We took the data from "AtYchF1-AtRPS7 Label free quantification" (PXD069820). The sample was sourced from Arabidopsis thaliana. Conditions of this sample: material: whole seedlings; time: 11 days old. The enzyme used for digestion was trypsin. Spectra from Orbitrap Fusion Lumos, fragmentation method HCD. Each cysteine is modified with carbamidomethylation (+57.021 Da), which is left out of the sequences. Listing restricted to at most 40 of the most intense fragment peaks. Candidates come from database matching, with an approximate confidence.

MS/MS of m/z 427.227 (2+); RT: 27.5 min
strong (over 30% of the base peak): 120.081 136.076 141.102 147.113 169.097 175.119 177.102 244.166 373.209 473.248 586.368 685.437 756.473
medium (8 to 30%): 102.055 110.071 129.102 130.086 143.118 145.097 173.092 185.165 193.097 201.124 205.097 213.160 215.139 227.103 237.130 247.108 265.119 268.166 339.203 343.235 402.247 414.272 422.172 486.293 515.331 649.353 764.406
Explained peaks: 102.055 [E immonium], 120.081 [F immonium], 129.102 [y_1-H2O], 130.086 [y_1-NH3], 136.076 [Y immonium], 147.113 [y_1], 177.102 [a_2], 205.097 [b_2], 373.209 [y_3], 486.293 [y_4], 649.353 [y_5]
Ranking:
1) GFYIPEK: 0.80
2) EYFAVPK: 0.10
Another sequence also explains some of the peaks.
Observed mass: 852.439 Da